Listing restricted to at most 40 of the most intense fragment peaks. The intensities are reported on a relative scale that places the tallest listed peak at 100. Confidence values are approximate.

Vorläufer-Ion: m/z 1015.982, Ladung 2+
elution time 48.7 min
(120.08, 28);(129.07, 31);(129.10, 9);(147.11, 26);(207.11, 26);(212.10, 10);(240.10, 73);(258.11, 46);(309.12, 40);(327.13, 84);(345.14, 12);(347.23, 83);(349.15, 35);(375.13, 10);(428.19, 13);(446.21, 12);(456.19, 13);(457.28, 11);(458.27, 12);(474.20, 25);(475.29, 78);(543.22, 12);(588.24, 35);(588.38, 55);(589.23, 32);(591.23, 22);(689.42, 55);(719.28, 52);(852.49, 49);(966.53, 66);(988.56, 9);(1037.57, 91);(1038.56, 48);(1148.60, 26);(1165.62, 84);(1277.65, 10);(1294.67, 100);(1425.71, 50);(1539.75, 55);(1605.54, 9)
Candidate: Q(deam)QSFNMEQANYTIQSLK
Reliability: 90%
Other possibilities: QQ(deam)SFNMEQANYTIQSLK (10%)
These differ only in where the modification sits.
Molecular formula: C87H135N23O31S
Share of listed intensity explained: 84%
Bonds covered: 14 of 16
Protein match: Charged multivesicular body protein 5 (CHMP5, Q9NZZ3)
Position in protein: 84-100
Species: Homo sapiens
Precursor neutral mass: 2029.949 Da
Order not fixed by the main ion series: Q1-Q2, S15-L16
Peak labels under the best match: 147.11: y1 +K, 347.23: y3 +SL, 475.29: y4 +Q, 588.38: y5 +I, 689.42: y6 +T, 852.49: y7 +Y, 966.53: y8 +N, 1037.57: y9 +A, 1165.62: y10 +Q, 1294.67: y11 +E, 1425.71: y12 +M, 1539.75: y13 +N, 258.11: b2 +Q(deam)Q, 345.14: b3 +S, 129.10: y1-H2O, 457.28: y4-H2O, 458.27: y4-NH3, 1148.60: y10-NH3, 1277.65: y11-NH3, 240.10: b2-H2O, 327.13: b3-H2O, 474.20: b4-H2O, 588.24: b5-H2O, 589.23: b5-NH3, 719.28: b6-H2O, 349.15: int SFN, 375.13: int NME, 120.08: imm. F

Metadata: The sample is from Homo sapiens. Fragmentation: HCD.